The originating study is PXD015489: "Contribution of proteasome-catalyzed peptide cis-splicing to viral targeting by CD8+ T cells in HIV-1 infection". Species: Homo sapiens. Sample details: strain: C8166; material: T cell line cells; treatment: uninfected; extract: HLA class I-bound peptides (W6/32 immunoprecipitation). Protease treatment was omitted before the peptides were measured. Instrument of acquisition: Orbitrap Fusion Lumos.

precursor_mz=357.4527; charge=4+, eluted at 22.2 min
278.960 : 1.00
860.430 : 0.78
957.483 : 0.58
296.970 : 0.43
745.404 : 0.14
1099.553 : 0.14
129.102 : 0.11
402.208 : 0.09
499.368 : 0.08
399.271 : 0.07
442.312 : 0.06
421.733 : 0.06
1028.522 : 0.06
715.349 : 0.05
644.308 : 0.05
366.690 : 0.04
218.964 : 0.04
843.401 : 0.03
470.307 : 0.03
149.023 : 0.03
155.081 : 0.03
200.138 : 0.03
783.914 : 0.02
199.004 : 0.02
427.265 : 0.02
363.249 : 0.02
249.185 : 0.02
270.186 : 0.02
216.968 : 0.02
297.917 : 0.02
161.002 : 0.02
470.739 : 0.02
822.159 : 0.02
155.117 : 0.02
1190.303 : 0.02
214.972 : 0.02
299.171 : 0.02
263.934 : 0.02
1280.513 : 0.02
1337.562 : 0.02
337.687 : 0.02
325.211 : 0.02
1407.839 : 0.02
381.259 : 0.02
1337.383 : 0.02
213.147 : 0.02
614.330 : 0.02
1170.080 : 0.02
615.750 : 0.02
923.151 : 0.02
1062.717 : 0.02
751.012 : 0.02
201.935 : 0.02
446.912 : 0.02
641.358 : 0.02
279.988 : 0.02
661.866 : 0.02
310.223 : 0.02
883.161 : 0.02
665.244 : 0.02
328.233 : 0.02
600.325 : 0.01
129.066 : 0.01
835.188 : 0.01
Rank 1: AKKAAPGAAGSRRAD, high, 99%
Modifications: none; Elemental formula: C58H103N23O19; Precursor error: +1.1 ppm; Intensity explained: 45%; Backbone bonds with an ion: 7 of 14
Peak labels:
y9+	860.43
y10+	957.48
y12+	1099.55
y8++	402.21
b4+	399.27
a5+	442.31
y11+	1028.52
y7-NH3+	715.35
y6-NH3+	644.31
y7++	366.69
y9-NH3+	843.40
b5+	470.31
internal-PG	155.08
b2+	200.14
b4-H2O+	381.26
y13++	614.33
b3-H2O+	310.22
b3+	328.23
internal-GA	129.07